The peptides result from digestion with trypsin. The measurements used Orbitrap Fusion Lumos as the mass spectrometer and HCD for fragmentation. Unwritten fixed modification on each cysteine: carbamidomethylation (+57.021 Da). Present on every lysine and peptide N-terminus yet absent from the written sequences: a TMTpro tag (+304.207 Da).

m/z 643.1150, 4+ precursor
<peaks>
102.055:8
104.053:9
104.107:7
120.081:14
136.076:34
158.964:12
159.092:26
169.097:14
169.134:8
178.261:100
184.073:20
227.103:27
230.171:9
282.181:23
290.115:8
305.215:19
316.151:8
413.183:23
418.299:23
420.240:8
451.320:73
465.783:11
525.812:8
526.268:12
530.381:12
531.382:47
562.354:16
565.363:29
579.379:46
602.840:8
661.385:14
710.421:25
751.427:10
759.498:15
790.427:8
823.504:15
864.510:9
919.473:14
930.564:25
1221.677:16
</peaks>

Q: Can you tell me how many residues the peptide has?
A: Peptide length = 16 residues.

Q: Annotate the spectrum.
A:
* 451.320 = y1 +K
* 579.379 = y2 +Q
* 710.421 = y3 +M
* 823.504 = y4 +L
* 418.299 = b1 +I
* 531.382 = b2 +L
* 759.498 = b4 +ID
* 930.564 = b6 +NG
* 1221.677 = b8 +YQ
* 562.354 = y2-NH3
* 227.103 = int. PE
* 413.183 = int. PEW
* 526.268 = int. PEWI
* 102.055 = E immonium
* 104.053 = M immonium
* 136.076 = Y immonium
* 159.092 = W immonium
* 305.215 = tag ion

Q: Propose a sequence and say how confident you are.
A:
#1 ILIDNGYQPEWILMQK - 99%

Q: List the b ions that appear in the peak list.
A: b1, b2, b4, b6 and b8.

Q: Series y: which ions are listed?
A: y1, y2, y3 and y4.

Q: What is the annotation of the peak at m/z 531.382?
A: m/z 531.382: b2, the first 2 residues (IL), charge 1+.